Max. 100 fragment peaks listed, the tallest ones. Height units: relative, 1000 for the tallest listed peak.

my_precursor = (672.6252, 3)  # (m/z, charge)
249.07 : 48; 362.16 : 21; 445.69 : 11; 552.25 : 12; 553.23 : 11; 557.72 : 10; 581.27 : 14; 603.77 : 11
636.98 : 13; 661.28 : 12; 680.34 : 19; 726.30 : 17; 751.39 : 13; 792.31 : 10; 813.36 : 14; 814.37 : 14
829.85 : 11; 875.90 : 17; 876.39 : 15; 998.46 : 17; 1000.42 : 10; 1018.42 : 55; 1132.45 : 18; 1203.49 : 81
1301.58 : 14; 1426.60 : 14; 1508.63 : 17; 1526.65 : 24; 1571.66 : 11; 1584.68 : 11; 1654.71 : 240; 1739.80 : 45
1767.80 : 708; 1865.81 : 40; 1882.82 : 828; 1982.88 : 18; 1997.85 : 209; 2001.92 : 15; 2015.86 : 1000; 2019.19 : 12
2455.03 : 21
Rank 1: DDK(hib)HGSYENAVHSGALDD, 85%
PTMs: hydroxyisobutyrylation on K3
Molecular formula: C83H122N24O35
Calculated mass: 2014.8504 Da
Bonds covered: 9 of 17
From protein: T-complex protein 1 subunit alpha (Tcp1, P11983)
Organism: Mus musculus
Fragment assignments: 2015.86 = precursor, 1882.82 = b17, 1767.80 = b16, 1654.71 = b15, 1203.49 = b10, 1018.42 = b8, 249.07 = y2, 1739.80 = a16, 1865.81 = b17-NH3, 1526.65 = b13, 362.16 = y3, 1132.45 = b9, 726.30 = b6, 875.90 = b16-NH3++, 1508.63 = b13-H2O, 998.46 = y10, 1571.66 = y15

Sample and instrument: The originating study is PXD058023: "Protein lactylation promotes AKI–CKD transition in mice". The biological source of the sample is Mus musculus. The sample: material: kidney. Protease used: trypsin. The mass spectrometer used for acquisition was timsTOF Pro. Note that fragments of known charge are reported as if singly charged.